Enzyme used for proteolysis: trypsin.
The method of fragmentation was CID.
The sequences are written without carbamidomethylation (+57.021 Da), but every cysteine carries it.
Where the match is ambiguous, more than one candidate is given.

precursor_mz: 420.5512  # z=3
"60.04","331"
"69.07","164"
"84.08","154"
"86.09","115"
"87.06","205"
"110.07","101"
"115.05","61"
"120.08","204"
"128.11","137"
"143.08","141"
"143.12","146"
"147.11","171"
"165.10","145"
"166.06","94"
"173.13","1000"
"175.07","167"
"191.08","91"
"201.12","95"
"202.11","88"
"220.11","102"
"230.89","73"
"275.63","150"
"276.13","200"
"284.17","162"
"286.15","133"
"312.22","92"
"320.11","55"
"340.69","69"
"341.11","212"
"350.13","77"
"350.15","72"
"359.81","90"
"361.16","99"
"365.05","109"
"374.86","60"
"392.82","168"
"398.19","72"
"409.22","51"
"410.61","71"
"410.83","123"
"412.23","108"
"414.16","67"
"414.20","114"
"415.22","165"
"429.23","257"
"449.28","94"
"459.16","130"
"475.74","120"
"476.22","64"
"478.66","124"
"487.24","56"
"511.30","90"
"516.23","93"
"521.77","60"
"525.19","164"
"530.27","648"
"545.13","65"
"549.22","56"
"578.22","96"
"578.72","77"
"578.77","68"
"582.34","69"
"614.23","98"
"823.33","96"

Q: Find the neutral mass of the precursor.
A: The value is 1258.632 Da, the product of (m/z − 1.00728) and 3.

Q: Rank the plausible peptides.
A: SISDFQAVQHK - confident, 99%

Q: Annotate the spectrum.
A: a2 at 173.13 | y9++ at 530.27 | a1 at 60.04 | y7++ at 429.23 | y1 at 147.11 | y2 at 284.17 | imm. K-NH3 at 84.08 | imm. L/I at 86.09 | y3 at 412.23 | imm. H at 110.07 | b2 at 201.12 | y4 at 511.30 | y5 at 582.34

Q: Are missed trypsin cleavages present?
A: No, none.

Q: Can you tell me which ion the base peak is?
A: m/z 173.13 is identified as a2, representing the first 2 residues (SI), charge 1+, minus CO.

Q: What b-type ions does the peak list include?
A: b2.

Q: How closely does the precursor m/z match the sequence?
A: +0.9 ppm, based on a calculated m/z of 420.5508.